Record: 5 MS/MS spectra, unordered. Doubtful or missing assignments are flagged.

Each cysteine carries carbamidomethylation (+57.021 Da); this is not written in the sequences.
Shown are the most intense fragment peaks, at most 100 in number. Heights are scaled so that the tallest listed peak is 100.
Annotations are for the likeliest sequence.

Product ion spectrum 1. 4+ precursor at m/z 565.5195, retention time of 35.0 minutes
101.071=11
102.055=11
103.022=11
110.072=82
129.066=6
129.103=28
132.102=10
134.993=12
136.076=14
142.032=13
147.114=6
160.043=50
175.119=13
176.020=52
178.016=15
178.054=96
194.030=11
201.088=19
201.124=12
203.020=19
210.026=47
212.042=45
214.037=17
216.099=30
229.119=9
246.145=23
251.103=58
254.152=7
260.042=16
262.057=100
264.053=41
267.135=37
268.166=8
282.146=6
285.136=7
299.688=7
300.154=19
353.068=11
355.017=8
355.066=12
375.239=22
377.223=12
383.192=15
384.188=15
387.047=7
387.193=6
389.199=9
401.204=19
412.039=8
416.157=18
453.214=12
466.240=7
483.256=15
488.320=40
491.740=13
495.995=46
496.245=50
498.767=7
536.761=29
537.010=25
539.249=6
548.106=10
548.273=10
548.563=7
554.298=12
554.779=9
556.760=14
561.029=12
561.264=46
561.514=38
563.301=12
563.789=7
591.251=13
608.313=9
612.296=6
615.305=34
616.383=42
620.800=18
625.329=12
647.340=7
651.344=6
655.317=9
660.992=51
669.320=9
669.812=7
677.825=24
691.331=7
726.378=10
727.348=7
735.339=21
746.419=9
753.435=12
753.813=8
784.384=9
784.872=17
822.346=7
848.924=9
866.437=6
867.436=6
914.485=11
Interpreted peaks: 101.071 is imm Q; 102.055 is imm E; 110.072 is imm H; 136.076 is imm Y; 175.119 is y1; 251.103 is a2; 299.688 is y5-H2O²⁺; 375.239 is y3; 377.223 is y6²⁺; 416.157 is b3; 453.214 is b7²⁺; 466.240 is int HQLS; 488.320 is y4; 495.995 is y16⁴⁺; 496.245 is y16⁴⁺+i; 498.767 is y8²⁺; 536.761 is y17⁴⁺; 537.010 is y17⁴⁺+i; 548.563 is b13³⁺; 554.779 is y9-NH3²⁺; 561.264 is prec-NH3⁴⁺; 561.514 is prec-NH3⁴⁺+i; 591.251 is b14³⁺; 612.296 is y10-NH3²⁺; 615.305 is y15³⁺; 616.383 is y5; 620.800 is y10²⁺; 660.992 is y16³⁺; 669.320 is y11-NH3²⁺; 677.825 is y11²⁺; 691.331 is b5; 735.339 is y12²⁺; 753.435 is y6; 753.813 is b12²⁺; 784.872 is y13²⁺; 822.346 is b13²⁺; 848.924 is y14²⁺
Putative IDs:
1. DYHFKVDNDENEHQLSLR (secure, 99%)
Chemical formula: C97H143N29O34
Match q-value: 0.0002
Organism: Homo sapiens
Precursor neutral mass: 2258.049 Da
Order taken from the database: D9-E10, N11-E12, S16-L17

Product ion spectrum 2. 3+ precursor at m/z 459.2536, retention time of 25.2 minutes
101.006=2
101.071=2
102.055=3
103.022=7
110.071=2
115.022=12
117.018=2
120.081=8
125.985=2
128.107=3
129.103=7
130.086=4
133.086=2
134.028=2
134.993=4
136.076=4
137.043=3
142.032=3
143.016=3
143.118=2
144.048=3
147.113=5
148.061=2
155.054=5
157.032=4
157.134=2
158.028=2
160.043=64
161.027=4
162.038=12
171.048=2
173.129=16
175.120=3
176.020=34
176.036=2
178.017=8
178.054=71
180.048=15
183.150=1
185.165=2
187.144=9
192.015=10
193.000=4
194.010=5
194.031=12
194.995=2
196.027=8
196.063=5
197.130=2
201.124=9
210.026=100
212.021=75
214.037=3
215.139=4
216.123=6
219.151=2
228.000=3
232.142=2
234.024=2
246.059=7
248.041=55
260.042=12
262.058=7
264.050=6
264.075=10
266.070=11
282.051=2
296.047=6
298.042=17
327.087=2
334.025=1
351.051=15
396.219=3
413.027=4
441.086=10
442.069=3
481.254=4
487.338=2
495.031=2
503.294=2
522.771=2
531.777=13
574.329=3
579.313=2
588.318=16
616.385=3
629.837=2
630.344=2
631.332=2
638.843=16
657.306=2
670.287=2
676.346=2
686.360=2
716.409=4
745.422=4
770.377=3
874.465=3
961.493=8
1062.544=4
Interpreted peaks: 102.055 is imm E; 129.103 is y1-H2O; 130.086 is y1-NH3; 147.113 is y1; 173.129 is a2; 201.124 is b2; 481.254 is y8²⁺; 487.338 is y4; 522.771 is y9-H2O²⁺; 531.777 is y9²⁺; 579.313 is y10-H2O²⁺; 588.318 is y10²⁺; 616.385 is y5; 629.837 is y11-H2O²⁺; 630.344 is y11-H2O²⁺+i; 631.332 is b6; 638.843 is y11²⁺; 745.422 is y6; 874.465 is y7; 961.493 is y8; 1062.544 is y9
Putative IDs:
1. VTLTSEEEARLK (probable, 90%)
Chemical formula: C58H102N16O22
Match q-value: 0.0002
Organism: Homo sapiens
Precursor neutral mass: 1374.739 Da
Order taken from the database: A9-L11

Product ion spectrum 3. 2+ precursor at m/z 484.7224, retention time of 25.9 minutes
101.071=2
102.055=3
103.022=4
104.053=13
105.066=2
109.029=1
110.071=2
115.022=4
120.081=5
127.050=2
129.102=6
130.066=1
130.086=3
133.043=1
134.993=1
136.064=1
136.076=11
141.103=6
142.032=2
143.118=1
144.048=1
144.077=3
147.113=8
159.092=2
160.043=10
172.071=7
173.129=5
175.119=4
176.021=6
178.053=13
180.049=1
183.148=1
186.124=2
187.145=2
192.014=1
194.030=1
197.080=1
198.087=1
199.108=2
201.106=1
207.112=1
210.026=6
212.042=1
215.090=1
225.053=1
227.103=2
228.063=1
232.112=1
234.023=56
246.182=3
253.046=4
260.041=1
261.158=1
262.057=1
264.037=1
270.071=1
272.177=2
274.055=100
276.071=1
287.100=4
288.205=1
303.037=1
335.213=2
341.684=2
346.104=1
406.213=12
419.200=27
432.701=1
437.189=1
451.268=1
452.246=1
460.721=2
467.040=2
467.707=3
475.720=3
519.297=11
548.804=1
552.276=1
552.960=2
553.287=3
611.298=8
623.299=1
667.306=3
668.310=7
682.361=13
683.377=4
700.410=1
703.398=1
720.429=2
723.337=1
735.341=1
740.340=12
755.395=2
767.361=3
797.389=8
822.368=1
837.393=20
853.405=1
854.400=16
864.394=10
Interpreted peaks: 129.102 is y1-H2O; 130.086 is y1-NH3; 133.043 is imm C(cam); 136.076 is imm Y; 144.077 is a2; 147.113 is y1; 172.071 is b2; 246.182 is y2; 270.071 is b3-NH3; 287.100 is b3; 341.684 is y5²⁺; 406.213 is y3; 437.189 is int YLC; 475.720 is prec-H2O²⁺; 519.297 is y4; 682.361 is y5; 797.389 is y6
Putative IDs:
1. NGDYLCVK (probable, 90%)
Chemical formula: C41H65N11O14S
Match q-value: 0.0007
Organism: Homo sapiens
Precursor neutral mass: 967.430 Da
Order taken from the database: N1-G2

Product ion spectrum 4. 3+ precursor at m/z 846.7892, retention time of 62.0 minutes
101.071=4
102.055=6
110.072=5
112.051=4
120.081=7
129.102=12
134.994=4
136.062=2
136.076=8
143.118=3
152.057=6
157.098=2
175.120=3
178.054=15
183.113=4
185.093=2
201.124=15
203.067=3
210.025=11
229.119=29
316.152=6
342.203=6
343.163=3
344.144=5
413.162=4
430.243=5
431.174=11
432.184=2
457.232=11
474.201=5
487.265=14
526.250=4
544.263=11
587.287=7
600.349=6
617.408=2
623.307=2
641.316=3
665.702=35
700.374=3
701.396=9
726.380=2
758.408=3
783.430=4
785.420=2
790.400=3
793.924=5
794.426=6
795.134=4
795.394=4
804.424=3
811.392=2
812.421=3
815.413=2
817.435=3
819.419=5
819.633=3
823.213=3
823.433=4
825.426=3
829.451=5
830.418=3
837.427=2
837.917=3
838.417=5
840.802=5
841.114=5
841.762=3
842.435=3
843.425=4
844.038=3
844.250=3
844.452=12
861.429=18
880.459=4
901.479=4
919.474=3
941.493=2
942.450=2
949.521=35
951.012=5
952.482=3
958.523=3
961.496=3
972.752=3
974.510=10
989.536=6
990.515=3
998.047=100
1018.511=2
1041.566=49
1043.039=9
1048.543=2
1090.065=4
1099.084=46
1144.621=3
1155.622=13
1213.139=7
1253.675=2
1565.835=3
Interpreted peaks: 157.098 is int SP-CO; 175.120 is y1; 185.093 is int SP; 201.124 is a2; 203.067 is int DS; 229.119 is b2; 316.152 is int IDS; 342.203 is b3; 344.144 is int DID; 430.243 is y4; 457.232 is b4; 487.265 is y5; 526.250 is b5-H2O; 544.263 is b5; 600.349 is y6; 623.307 is b6-H2O; 641.316 is b6; 701.396 is y7; 726.380 is b14²⁺; 758.408 is y14²⁺; 785.420 is y15-NH3²⁺; 793.924 is y15²⁺; 794.426 is y15²⁺+i; 841.114 is prec-NH3³⁺; 843.425 is y8-H2O; 844.452 is y16²⁺; 861.429 is y8; 919.474 is b17²⁺; 949.521 is y18²⁺; 961.496 is b18-NH3²⁺; 974.510 is y9; 989.536 is y19-NH3²⁺; 998.047 is y19²⁺; 1041.566 is y20²⁺; 1090.065 is y21-H2O²⁺; 1099.084 is y21²⁺; 1144.621 is y11; 1155.622 is y22²⁺; 1213.139 is y23²⁺
Putative IDs:
1. LDIDSPPITARNTGIICTIGPASR (secure, 99%)
Chemical formula: C108H184N32O36S
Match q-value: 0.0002
Organism: Homo sapiens
Precursor neutral mass: 2537.346 Da
Order taken from the database: P7-I8, R11-T13, P21-S23

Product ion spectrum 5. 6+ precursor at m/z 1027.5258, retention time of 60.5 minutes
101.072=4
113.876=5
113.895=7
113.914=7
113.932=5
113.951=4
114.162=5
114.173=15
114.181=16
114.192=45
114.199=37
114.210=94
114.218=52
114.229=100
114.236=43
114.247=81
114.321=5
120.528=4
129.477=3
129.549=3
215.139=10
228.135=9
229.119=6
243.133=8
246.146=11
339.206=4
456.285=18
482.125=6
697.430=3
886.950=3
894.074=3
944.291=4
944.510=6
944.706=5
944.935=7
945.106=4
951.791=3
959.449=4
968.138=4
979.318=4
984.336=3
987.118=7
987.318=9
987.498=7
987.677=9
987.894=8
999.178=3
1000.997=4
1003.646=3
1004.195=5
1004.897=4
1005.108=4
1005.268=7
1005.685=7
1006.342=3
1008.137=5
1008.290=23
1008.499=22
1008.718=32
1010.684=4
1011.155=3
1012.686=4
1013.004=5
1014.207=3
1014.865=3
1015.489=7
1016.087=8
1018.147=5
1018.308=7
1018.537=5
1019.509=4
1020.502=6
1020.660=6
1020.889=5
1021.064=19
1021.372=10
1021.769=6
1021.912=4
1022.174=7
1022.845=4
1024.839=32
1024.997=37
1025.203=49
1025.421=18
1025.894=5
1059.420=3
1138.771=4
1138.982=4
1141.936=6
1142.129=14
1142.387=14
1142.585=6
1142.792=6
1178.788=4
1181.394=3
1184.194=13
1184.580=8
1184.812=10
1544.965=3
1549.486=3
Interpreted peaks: no assignments
Putative IDs: not identified
Precursor neutral mass: 6159.111 Da

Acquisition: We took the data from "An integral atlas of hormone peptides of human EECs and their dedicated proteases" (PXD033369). Organism of origin: Homo sapiens. Human ileum-derived organoids with doxycycline-inducible NEUROG3 were differentiated into enteroendocrine cells to study prohormone processing. CRISPR-Cas9 knockouts of hormone-processing proteases (PCSK1, PCSK2, PCSK1/PCSK2, CPE, CPB1 and others) were compared with parental and wild-type sibling clones by peptidomics of intracellular lysates and stimulated secretomes, in technical triplicates. Protease for the digest: trypsin. The mass spectrometer used for acquisition was Orbitrap Exploris 480.